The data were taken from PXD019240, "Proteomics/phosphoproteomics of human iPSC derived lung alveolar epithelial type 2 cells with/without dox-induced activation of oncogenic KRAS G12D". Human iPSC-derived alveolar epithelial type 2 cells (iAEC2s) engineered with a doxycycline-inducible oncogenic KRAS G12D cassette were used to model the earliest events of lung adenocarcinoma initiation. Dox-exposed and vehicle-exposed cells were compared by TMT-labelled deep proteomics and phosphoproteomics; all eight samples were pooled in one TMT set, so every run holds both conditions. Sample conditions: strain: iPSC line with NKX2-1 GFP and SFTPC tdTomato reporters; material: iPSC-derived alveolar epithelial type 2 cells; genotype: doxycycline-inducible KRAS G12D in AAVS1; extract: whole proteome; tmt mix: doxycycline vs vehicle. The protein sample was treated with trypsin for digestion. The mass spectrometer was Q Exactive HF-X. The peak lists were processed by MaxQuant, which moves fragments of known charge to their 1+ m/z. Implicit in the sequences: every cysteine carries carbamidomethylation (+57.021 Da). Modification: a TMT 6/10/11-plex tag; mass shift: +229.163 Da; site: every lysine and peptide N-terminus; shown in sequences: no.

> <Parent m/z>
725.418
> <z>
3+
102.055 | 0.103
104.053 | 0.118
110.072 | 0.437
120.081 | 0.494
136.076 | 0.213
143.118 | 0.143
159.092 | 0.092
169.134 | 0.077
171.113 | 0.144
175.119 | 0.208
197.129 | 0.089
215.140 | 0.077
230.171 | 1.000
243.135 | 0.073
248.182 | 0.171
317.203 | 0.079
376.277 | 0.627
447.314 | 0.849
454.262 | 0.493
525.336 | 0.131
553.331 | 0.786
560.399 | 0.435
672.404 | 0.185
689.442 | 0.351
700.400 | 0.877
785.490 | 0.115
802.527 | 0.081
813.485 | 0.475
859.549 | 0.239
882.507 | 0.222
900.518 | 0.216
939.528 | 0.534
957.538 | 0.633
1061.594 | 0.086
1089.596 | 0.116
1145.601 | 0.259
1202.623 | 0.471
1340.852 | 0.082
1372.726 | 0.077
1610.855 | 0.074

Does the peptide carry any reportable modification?
No, there is none to report.

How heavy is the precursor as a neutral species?
With 1.00728 as the proton mass, (m/z − 1.00728) × 3 = 2173.232 Da.

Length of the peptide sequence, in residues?
17 residues long.

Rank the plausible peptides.
SHVFLSGMGGLGLEIAK
Estimated confidence: 99%
Next best: n/a

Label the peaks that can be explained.
102.06 [imm E], 104.05 [imm M], 110.07 [imm H], 120.08 [imm F], 143.12 [int(GL-CO)], 171.11 [int(GL)], 215.14 [int(LE-CO)], 230.17 [tag ion], 243.14 [int(LE)], 317.20 [b1], 376.28 [y1], 447.31 [y2], 454.26 [b2], 525.34 [a3], 553.33 [b3], 560.40 [y3], 672.40 [a4], 689.44 [y4], 700.40 [b4], 785.49 [a5], 802.53 [y5], 813.49 [b5], 859.55 [y6], 882.51 [b6-H2O], 900.52 [b6], 939.53 [b7-H2O], 957.54 [b7], 1145.60 [b9], 1202.62 [b10], 1372.73 [b12]

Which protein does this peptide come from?
Ubiquitin-like modifier-activating enzyme 6 (UBA6, A0AVT1), residues 62 to 78.

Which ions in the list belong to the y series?
y1, y2, y3, y4, y5 and y6.